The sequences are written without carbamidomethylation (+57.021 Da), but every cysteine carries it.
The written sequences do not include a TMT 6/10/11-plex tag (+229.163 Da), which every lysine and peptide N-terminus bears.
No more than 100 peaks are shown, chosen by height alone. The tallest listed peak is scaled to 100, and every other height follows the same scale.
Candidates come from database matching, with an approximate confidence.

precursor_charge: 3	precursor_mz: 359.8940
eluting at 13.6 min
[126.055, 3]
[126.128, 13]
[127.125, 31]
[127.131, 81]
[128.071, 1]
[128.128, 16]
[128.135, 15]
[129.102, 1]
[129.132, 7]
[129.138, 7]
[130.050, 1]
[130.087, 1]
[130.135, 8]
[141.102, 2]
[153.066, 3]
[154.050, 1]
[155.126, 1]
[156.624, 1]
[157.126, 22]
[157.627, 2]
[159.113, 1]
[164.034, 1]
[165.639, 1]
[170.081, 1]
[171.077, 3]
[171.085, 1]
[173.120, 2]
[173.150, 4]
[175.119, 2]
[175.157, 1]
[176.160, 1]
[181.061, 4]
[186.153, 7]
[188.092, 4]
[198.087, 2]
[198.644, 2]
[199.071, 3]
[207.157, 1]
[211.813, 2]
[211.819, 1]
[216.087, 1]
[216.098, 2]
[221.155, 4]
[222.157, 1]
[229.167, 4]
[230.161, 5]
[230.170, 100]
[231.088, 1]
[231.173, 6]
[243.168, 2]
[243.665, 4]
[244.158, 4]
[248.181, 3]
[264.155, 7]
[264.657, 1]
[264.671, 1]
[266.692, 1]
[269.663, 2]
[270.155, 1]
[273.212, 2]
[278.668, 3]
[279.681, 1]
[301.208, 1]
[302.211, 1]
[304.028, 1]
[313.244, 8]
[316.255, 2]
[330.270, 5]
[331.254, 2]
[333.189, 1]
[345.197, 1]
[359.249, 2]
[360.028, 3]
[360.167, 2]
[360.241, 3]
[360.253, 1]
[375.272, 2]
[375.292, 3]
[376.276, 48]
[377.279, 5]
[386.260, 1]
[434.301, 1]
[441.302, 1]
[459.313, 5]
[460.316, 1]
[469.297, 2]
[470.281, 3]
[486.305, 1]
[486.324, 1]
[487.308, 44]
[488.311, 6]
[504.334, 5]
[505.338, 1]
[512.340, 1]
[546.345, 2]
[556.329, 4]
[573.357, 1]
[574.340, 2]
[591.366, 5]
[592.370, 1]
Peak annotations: 126.13 is reporter | 127.13 is reporter | 127.13 is reporter | 128.13 is reporter | 128.14 is reporter | 129.13 is reporter | 129.14 is reporter | 130.14 is reporter | 198.09 is internal-SGA-H2O | 216.10 is internal-SGA | 230.17 is whole tag | 231.17 is whole tag 13C | 244.16 is y3-NH3^2 | 273.21 is a1 | 301.21 is b1 | 376.28 is y1 | 377.28 is y1 13C | 459.31 is a3 | 460.32 is a3 13C | 469.30 is b3-H2O | 486.32 is y3-H2O | 487.31 is b3 | 488.31 is b3 13C | 504.33 is y3 | 505.34 is y3 13C | 546.35 is a4 | 556.33 is b4-H2O | 573.36 is y4-H2O | 574.34 is b4 | 591.37 is y4 | 592.37 is y4 13C
ID: ASVSGAK 45%; SGLSAGK 15%; anything else 40%
Different peptides fit this precursor.

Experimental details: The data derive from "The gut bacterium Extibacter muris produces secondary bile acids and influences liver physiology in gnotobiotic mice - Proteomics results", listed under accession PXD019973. The sample analysed here came from Mus musculus. Conditions of this sample: material: liver. The sample was digested using trypsin. Instrument | Q Exactive HF.